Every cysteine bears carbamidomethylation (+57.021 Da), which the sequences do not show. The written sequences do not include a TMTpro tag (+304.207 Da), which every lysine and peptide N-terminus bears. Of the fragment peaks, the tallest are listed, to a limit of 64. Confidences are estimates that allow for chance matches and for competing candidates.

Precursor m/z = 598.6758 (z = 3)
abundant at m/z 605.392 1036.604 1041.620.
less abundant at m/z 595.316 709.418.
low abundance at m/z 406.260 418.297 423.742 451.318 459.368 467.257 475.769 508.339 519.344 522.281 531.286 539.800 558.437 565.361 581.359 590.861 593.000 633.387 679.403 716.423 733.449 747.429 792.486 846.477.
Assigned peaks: 605.39 is y3 | 709.42 is b3 | 595.32 is b7++ | 451.32 is y1 | 467.26 is b5++ | 531.29 is b6++ | 508.34 is y2 | 522.28 is b6-H2O++ | 581.36 is b2 | 423.74 is b4++ | 846.48 is b4 | 716.42 is y4-NH3 | 418.30 is b1 | 593.00 is precursor-NH3+++ | 733.45 is y4
Proposed sequence: LYQHSQQPGK [99%]
Modified residues: only the fixed ones
Formula: C68[13C]14H130N18[15N]4O22
Precursor mass error: -1.4 ppm
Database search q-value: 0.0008
Source protein: Latent-transforming growth factor beta-binding protein 1 (LTBP1, Q14766)
Residues: 442-451
Protein's organism: Homo sapiens

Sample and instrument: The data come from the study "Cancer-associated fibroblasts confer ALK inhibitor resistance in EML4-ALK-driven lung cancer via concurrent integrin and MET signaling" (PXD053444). The sample derives from Homo sapiens. Recorded for this sample: run type: fraction series; extract: whole proteome (no phospho-enrichment); tmt channels: vehicle (DMSO) or ALK inhibitor (AL1), monoculture or coculture with fibroblasts, 4 replicates each; fraction: 19. Digestion: trypsin. Data acquired on Q Exactive.